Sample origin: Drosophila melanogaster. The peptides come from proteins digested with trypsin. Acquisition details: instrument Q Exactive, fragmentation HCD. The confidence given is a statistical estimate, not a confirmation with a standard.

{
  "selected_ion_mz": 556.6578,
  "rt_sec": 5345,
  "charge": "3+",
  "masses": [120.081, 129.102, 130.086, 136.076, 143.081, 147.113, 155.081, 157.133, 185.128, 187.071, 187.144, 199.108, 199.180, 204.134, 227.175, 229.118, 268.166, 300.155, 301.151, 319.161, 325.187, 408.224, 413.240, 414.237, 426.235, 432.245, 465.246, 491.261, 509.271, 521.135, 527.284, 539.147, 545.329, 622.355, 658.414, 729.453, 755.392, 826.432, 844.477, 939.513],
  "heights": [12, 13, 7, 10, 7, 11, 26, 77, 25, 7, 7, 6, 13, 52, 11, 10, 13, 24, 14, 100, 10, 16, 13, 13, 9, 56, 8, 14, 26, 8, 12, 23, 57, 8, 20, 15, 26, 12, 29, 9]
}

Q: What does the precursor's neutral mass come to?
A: That works out to 1666.952 Da: (m/z − 1.00728) × 3.

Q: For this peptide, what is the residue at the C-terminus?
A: It is lysine (K).

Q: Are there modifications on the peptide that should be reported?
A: Yes. What should be reported: deamidation on N15.

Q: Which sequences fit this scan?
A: ALPGLGTTIDAILIN[+0.9840]GK
Conf.: confident

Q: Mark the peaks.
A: y1 at 147.113, y2 at 204.134, y3 at 319.161, y4 at 432.245, y5 at 545.329, y6 at 658.414, y7 at 729.453, y8 at 844.477, b2 at 185.128, b10 at 939.513, y1-H2O at 129.102, y1-NH3 at 130.086, y3-H2O at 301.151, y4-H2O at 414.237, a2 at 157.133, int(PG) at 155.081, int(DA) at 187.071, int(IL-CO) at 199.180, int(IL) at 227.175, int(ID) at 229.118, int(LPG) at 268.166, int(IDA) at 300.155, int(PGLG) at 325.187, int(IDAI) at 413.240, int(PGLGT) at 426.235, int(PGLGTT) at 527.284

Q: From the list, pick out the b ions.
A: b2 and b10.

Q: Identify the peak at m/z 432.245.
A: Peak at m/z 432.245, assigned y4: the last 4 residues (INGK), charge 1+.